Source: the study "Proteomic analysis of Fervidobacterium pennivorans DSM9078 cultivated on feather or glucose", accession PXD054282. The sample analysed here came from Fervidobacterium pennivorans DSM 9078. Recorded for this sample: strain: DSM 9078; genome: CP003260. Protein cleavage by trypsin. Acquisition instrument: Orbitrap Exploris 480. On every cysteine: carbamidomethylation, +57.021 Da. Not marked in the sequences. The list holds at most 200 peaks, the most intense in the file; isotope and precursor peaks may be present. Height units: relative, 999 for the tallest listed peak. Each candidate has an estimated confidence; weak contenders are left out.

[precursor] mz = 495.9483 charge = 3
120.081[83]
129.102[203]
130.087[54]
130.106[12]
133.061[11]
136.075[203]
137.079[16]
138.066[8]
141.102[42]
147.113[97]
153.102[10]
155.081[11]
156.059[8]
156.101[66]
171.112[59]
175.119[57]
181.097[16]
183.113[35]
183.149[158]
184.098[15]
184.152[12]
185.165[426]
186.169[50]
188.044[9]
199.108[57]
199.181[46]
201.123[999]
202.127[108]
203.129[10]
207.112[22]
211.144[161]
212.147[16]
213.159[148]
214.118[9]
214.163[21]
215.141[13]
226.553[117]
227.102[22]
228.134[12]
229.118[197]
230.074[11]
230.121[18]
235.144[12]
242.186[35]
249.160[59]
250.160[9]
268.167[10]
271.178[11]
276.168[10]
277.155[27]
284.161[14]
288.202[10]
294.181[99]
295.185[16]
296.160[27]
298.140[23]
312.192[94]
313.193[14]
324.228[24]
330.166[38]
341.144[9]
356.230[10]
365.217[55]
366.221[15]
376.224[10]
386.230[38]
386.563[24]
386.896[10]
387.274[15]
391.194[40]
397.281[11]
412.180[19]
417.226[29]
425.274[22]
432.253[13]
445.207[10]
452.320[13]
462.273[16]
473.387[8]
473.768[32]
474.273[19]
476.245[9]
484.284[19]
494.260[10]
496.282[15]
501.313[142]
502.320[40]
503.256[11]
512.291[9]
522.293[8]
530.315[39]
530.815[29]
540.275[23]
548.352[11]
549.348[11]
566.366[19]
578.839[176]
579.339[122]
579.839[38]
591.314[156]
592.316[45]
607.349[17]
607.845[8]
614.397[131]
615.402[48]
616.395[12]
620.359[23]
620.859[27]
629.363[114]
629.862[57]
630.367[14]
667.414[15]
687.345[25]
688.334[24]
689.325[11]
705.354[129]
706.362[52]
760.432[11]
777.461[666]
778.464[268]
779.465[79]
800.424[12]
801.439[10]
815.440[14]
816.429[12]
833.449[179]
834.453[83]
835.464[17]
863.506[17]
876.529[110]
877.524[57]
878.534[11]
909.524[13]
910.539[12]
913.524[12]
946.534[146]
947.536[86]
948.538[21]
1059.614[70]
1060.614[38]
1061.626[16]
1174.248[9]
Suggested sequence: DITPLIKNPEAFK
Estimated probability: 0.99
Could also be: none in contention
Modified residues: none | Elemental formula: C69H112N16O20 | Monoisotopic mass: 1484.8239 Da | Protein match: Adenine phosphoribosyltransferase (apt, H9UDI3) | Taxon: Fervidobacterium pennivorans | Observed mass: 1484.823 Da | Stretches of unproven order: D1-I2
Labelled peaks: y1 +K (147.113) | y2 +F (294.181) | y3 +A (365.217) | y3(2+) (183.113) | y4 +E (494.260) | y5 +P (591.314) | y5(2+) (296.160) | y6 +N (705.354) | y7 +K (833.449) | y7(2+) (417.226) | y8 +I (946.534) | y8(2+) (473.768) | y9 +L (1059.614) | y9(2+) (530.315) | y10(2+) +P (578.839) | y10(3+) (386.230) | y11(2+) +T (629.363) | b2 +DI (229.118) | b3 +T (330.166) | y1-18 (129.102) | y1-17 (130.087) | y2-18 (276.168) | y2-17 (277.155) | y4-18 (476.245) | y6-18 (687.345) | y6-17 (688.334) | y7-18 (815.440) | y7-17 (816.429) | y11-18(2+) (620.359) | b5-18 (522.293) | a2 (201.123) | int(TP-28) (171.112) | int(TP-18) (181.097) | int(PL-28) (183.149) | int(TP) (199.108) | int(PL) (211.144) | int(PE) (227.102) | int(IK) (242.186) | int(PEA) (298.140) | int(ITP) (312.192) | int(PLI) (324.228) | int(NPE) (341.144) | int(IKN) (356.230) | int(NPEA) (412.180) | int(ITPL) (425.274) | int(PEAF) (445.207) | int(PLIK) (452.320) | int(PLIKN) (566.366) | Imm-F (120.081) | y1-18 iso1 (130.106) | int(PL-28) iso1 (184.152) | a2 iso1 (202.127) | a2 iso2 (203.129) | int(PL) iso1 (212.147) | b2 iso1 (230.121) | y2 iso1 (295.185) | int(ITP) iso1 (313.193) | y3 iso1 (366.221) | y10(3+) iso1 (386.563) | y10(3+) iso2 (386.896) | y8(2+) iso1 (474.273) | y9(2+) iso1 (530.815) | y10(2+) iso1 (579.339) | y10(2+) iso2 (579.839) | y5 iso1 (592.316) | y11-18(2+) iso1 (620.859) | y11(2+) iso1 (629.862) | y11(2+) iso2 (630.367) | y6 iso1 (706.362) | y7 iso1 (834.453) | y8 iso1 (947.536) | y8 iso2 (948.538) | y9 iso1 (1060.614) | y9 iso2 (1061.626)